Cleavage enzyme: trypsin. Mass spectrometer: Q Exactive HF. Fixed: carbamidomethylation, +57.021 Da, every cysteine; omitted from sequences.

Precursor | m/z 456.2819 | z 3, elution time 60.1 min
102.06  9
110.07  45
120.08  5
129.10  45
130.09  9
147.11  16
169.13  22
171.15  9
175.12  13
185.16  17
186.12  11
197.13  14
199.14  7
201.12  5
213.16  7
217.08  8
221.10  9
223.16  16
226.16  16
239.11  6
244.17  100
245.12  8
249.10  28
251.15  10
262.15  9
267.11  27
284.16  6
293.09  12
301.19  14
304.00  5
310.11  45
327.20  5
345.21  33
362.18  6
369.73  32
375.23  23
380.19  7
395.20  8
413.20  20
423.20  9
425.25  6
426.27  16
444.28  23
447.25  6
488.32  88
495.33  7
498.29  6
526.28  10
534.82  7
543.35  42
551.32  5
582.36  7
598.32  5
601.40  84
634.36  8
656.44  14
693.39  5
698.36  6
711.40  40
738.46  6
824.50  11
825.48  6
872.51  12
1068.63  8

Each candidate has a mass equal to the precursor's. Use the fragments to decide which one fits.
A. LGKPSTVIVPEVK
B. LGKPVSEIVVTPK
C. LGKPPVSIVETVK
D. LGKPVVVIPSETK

B, which is LGKPVSEIVVTPK. Matched b and y ion counts: 3 for A, 13 for B, 3 for C and 5 for D.

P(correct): 99%
Fragment assignments: 102.06 = imm E, 129.10 = y1-H2O, 130.09 = y1-NH3, 147.11 = y1, 226.16 = y2-H2O, 244.17 = y2, 284.16 = PVS internal, 327.20 = y3-H2O, 345.21 = y3, 413.20 = PVSE internal, 426.27 = y4-H2O, 444.28 = y4, 495.33 = b5, 534.82 = y10²⁺, 543.35 = y5, 582.36 = b6, 656.44 = y6, 693.39 = b7-H2O, 711.40 = b7, 824.50 = b8, 872.51 = y8, 1068.63 = y10